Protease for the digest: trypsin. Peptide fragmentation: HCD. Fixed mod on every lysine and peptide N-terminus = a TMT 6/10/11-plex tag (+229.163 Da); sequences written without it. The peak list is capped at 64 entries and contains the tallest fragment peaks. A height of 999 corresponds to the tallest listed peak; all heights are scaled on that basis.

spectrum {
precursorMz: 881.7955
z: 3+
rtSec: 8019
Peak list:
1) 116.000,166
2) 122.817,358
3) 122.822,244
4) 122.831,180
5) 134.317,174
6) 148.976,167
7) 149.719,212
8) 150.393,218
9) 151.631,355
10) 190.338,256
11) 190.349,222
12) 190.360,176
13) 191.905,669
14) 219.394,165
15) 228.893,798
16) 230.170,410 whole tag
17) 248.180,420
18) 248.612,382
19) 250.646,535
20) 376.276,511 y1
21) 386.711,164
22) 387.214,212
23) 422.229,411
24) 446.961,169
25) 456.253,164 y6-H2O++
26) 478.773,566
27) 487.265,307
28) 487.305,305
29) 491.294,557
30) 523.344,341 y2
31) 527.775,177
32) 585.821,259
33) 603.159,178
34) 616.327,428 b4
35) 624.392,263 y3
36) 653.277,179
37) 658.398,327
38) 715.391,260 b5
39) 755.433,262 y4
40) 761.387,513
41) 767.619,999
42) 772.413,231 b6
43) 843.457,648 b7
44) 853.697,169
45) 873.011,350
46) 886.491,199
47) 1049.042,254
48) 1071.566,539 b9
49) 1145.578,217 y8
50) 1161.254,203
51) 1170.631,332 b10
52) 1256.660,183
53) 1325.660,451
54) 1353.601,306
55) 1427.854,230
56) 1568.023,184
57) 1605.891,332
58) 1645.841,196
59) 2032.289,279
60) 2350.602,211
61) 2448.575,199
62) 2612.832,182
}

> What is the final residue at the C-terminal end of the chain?
K (lysine).

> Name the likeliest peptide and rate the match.
NGTNVGAIDVISGATDSSMTFK - 99%

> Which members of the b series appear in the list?
b4, b5, b6, b7, b9 and b10.

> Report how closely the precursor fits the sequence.
Error in ppm: +0.7 (calculated m/z 881.7949).